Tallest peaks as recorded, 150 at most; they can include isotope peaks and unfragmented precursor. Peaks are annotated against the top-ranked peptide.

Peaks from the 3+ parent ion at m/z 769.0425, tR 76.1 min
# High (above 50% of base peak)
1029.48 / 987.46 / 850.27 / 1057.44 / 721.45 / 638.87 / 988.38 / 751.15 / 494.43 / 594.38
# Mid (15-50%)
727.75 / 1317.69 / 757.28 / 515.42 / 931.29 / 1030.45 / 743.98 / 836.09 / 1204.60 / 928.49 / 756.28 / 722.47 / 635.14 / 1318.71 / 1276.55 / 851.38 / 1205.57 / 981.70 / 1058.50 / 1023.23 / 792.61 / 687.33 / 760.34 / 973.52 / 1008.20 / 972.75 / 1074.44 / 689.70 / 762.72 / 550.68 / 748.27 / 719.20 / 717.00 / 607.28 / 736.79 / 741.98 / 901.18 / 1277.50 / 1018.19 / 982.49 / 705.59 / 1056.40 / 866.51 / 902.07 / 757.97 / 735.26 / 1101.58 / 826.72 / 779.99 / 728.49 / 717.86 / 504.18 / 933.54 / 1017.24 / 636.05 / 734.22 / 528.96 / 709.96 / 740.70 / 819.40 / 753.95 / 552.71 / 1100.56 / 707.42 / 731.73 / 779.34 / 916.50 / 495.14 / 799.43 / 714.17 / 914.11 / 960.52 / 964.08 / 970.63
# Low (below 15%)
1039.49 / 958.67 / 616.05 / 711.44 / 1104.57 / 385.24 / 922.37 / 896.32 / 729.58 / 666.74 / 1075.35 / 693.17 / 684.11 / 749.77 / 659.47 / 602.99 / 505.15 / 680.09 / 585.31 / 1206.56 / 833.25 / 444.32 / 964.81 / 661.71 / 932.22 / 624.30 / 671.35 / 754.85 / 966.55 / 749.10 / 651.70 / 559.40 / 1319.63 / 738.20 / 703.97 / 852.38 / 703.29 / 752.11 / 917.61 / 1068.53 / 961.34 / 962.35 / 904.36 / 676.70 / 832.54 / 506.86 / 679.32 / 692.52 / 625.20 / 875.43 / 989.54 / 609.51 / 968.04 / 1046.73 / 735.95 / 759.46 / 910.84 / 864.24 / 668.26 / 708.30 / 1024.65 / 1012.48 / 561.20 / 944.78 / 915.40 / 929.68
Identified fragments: 504.18 y_4, 515.42 y_9^2, 594.38 b_11-H2O^2, 635.14 y_5, 636.05 y_5 13C, 638.87 b_12^2, 687.33 b_13^2, 743.98 b_14^2, 748.27 y_6, 749.10 y_6 13C, 779.34 b_15^2, 819.40 y_7, 836.09 b_16^2, 958.67 b_18^2, 987.46 b_9, 988.38 b_9 13C, 1023.23 y_19^2, 1029.48 y_9, 1030.45 y_9 13C, 1074.44 b_10, 1075.35 b_10 13C, 1100.56 y_10, 1276.55 b_12, 1277.50 b_12 13C
Match: FLTPNEEGVSMAPLALMNQDK
Assignment confidence: very strong, 99%
Next best: none
Modifications: none
Molecular formula: C100H161N25O33S2
Monoisotopic mass: 2304.1130 Da
Error: -3.2 ppm
Bonds covered: 11 of 20
Order not shown by the fragments: F1-L2, T3-V9, Q19-K21

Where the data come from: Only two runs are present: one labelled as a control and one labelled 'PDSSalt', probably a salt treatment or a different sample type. Digestion: trypsin. Fragmentation was carried out by CID. MS2 resolution: low (0.5 m/z tolerance).